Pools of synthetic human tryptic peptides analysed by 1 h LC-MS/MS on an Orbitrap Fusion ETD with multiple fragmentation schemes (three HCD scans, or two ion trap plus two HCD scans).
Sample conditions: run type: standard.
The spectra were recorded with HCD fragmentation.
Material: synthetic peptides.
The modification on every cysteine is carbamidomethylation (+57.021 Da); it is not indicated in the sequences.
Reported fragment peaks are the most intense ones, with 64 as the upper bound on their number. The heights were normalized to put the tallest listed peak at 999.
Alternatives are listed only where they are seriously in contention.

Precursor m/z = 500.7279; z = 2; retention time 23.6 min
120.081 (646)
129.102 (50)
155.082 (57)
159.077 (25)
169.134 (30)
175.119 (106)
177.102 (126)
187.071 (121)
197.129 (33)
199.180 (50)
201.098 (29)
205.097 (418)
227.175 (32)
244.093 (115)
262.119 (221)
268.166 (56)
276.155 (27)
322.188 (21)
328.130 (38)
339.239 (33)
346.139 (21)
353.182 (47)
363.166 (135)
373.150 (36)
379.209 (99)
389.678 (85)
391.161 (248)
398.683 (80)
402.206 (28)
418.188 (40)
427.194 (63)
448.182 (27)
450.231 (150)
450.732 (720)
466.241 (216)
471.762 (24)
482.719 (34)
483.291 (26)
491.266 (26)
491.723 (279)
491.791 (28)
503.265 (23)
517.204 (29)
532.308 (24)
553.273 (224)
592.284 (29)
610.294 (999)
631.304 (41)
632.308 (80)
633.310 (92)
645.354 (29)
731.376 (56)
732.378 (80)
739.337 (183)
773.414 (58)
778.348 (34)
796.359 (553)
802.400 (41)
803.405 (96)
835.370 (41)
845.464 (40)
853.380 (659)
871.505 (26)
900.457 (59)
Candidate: FGGEGSSGFR - firm, 99%
Theoretical neutral mass: 999.4410 Da | Precursor mass error: +0.2 ppm | Share of listed intensity explained: 72% | Backbone bonds with an ion: 9 of 9 | Stretches of unproven order: none
Ion assignments: Imm-F = 120.081, int(GE-CO) = 159.077, y1 = 175.119, a2 = 177.102, int(GE) = 187.071, b2 = 205.097, int(GGE) = 244.093, b3 = 262.119, y2 = 322.188, a4 = 363.166, b4-H2O = 373.150, y3 = 379.209, y8-H2O++ = 389.678, b4 = 391.161, y8++ = 398.683, y9-H2O++ = 418.188, y9++ = 427.194, b5 = 448.182, y4 = 466.241, prec-H2O++ = 491.723, b6-H2O = 517.204, y5 = 553.273, y6-H2O = 592.284, y6 = 610.294, y7 = 739.337, y8-H2O = 778.348, y8 = 796.359, y9-H2O = 835.370, y9 = 853.380